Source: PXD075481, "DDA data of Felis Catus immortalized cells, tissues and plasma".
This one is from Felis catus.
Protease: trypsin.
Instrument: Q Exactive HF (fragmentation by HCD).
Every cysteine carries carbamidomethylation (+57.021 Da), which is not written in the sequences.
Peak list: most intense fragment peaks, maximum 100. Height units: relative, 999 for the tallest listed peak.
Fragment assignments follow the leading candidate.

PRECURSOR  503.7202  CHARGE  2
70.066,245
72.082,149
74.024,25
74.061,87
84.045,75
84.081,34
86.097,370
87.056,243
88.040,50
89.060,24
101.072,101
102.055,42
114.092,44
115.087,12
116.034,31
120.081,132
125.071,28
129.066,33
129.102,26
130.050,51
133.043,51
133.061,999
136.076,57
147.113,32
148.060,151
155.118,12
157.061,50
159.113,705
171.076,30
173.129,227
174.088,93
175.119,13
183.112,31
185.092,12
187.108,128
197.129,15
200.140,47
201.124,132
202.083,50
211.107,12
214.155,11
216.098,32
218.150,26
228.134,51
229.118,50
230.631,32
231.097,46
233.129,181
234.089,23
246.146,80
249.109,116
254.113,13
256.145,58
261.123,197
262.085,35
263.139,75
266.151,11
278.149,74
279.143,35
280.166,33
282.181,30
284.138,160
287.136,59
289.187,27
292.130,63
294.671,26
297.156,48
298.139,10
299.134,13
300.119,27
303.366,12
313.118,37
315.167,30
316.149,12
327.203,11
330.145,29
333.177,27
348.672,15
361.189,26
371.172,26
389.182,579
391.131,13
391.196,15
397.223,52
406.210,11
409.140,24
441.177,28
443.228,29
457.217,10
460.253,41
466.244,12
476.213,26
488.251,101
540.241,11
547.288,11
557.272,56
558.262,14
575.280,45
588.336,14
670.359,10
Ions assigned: 148.060 (y1), 249.109 (y2), 409.140 (y3), 202.083 (b2), 299.134 (b3), 130.050 (y1-H2O), 231.097 (y2-H2O), 391.131 (y3-H2O), 87.056 (a1), 174.088 (a2), 70.066 (imm(P)), 74.061 (imm(T)), 84.045 (imm(E-H2O)), 86.097 (imm(L/I)), 102.055 (imm(E)), 133.043 (imm(C(cam)))
Candidate: NSPWLCTE
ID confidence: 0.80
Measured neutral mass: 1005.426 Da